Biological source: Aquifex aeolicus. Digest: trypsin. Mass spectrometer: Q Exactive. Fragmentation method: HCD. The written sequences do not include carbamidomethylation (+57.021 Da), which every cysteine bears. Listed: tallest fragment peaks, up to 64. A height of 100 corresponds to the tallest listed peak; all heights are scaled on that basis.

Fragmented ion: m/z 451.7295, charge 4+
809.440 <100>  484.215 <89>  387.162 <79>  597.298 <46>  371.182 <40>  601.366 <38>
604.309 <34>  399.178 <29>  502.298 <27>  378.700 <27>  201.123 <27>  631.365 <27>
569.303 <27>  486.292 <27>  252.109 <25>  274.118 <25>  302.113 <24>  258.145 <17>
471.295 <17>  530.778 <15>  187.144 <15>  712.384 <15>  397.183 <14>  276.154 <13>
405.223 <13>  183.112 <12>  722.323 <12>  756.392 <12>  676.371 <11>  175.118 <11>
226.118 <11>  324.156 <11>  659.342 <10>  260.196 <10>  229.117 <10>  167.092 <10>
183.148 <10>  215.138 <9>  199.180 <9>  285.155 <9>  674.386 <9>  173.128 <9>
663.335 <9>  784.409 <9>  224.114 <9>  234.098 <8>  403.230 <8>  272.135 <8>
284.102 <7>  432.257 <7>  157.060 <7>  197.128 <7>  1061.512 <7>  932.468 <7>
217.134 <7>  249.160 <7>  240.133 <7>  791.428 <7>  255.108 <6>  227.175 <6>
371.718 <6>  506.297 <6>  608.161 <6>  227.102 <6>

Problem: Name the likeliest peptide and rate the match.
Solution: DRDPLFGGHPPEPIEK
Estimated confidence: 99%

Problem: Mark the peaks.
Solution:
227.102,internal PE
234.098,b4-NH3^2
252.109,internal GGH
255.108,b2-NH3
258.145,y2-H2O
272.135,b2
276.154,y2
324.156,internal PPE
387.162,b3
399.178,internal FGGH
405.223,y7^2
484.215,b4
486.292,y4
530.778,y10^2
569.303,a5
597.298,b5
604.309,y11^2
663.335,internal PPEPIE
712.384,y6
791.428,y7-H2O
809.440,y7

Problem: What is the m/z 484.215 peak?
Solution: m/z: 484.215 | Ion: b4 | Description: the first 4 residues (DRDP), charge 1+

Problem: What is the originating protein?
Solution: Phosphoglucomutase/phosphomannomutase (pmu, O66791), residues 243 to 258.

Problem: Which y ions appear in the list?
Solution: y2, y4, y6, y7, y10 and y11.